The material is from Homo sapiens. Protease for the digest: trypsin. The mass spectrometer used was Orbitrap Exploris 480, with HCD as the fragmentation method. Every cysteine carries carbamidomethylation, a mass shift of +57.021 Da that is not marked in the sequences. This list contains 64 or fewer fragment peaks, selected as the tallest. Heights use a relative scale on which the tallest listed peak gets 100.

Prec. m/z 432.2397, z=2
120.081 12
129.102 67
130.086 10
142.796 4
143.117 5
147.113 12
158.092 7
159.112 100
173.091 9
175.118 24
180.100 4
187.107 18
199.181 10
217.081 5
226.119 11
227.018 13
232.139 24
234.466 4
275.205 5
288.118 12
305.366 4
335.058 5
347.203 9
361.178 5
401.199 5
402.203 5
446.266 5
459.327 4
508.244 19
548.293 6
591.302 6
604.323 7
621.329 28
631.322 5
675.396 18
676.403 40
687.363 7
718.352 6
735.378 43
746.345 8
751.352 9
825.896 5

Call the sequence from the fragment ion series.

A precursor at m/z 432.2397 with charge 2+ means a neutral mass of 862.465 Da.

y series, read from the C-terminus, beginning at water plus a proton (19.018):
y1 175.118: +156.100 = R
y2 232.139: +57.021 = G
y3 361.178: +129.039 = E
y4 508.244: +147.066 = F
y5 621.329: +113.085 = L/I
y6 735.378: +114.049 = N
Whole peptide (MH+) minus the last y ion: 128.09 = K

It matches KNLFEGR, which is 862.466 Da by calculation. The ladders do not distinguish L from I.

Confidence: 0.99
Ions assigned: imm(F) 120.081, y(1)-17 158.092, y(1) 175.118, b(2)-17 226.119, y(2) 232.139, y(3) 361.178, y(4) 508.244, y(5) 621.329, y(6)-17 718.352, y(6) 735.378